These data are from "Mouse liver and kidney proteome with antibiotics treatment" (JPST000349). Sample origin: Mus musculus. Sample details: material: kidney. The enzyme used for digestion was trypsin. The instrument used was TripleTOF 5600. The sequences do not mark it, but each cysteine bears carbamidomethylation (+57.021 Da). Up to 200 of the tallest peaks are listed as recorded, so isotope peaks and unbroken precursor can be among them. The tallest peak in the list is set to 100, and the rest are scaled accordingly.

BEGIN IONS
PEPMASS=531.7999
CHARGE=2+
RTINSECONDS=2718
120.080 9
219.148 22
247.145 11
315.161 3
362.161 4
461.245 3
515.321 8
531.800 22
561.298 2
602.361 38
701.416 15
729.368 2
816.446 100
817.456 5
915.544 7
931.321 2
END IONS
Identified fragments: 120.080 F immonium, 219.148 a2, 247.145 b2, 461.245 b4, 515.321 y4, 531.800 parent++, 602.361 y5, 701.416 y6, 816.446 y7, 817.456 y7 iso1
Peptide candidates:
  FVDVSQVIR (probable)
Theoretical neutral mass: 1061.5869 Da
Precursor error: -1.6 ppm
Share of listed intensity explained: 92%
Cleavages seen: 4 of 8
Protein match: Glutathione hydrolase 1 proenzyme (Ggt1, Q60928)
Protein positions: 334-342